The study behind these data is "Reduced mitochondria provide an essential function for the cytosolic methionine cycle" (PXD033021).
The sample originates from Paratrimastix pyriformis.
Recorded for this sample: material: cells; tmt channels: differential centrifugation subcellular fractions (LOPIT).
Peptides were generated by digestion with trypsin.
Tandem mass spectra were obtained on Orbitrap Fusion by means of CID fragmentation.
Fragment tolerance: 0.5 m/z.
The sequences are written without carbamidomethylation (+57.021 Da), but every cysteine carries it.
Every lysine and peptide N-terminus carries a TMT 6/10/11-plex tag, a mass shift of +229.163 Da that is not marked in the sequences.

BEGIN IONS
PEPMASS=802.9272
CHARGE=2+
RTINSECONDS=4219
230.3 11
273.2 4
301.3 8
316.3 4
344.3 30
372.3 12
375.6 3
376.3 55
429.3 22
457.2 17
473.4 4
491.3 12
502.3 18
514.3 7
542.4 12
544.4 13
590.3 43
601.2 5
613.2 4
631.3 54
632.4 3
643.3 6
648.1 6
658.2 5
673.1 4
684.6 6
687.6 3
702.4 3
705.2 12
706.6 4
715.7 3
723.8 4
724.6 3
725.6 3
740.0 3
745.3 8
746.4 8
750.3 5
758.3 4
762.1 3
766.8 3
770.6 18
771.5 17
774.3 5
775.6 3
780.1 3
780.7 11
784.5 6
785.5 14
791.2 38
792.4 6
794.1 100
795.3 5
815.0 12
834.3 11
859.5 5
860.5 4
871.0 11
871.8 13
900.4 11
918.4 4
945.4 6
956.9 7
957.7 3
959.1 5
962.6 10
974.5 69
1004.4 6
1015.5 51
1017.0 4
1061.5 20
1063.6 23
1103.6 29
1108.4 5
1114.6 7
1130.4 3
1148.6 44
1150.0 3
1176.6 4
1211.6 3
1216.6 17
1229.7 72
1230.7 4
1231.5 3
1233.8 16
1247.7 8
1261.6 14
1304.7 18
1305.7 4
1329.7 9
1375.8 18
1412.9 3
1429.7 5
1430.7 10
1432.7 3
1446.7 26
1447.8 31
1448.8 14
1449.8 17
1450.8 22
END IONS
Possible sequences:
* NISGGSNDEILTR | very strong, 99%
Modifications: only the fixed ones; Calculated mass: 1603.8369 Da; Share of listed intensity explained: 38%; Cleavages seen: 11 of 12; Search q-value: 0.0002; Taxon: Paratrimastix pyriformis
Ion assignments:
316.3: a1+
344.3: b1+
372.3: y3-NH3+
429.3: a2+
457.2: b2+
502.3: y4+
544.4: b3+
631.3: y5+
632.4: y5+ isotope
745.3: b6+
746.4: y6+
794.1: precursor-H2O++
859.5: b7+
974.5: b8+
1004.4: y9+
1061.5: y10+
1103.6: b9+
1130.4: y11-H2O+
1148.6: y11+
1216.6: b10+
1261.6: y12+
1329.7: b11+
1430.7: b12+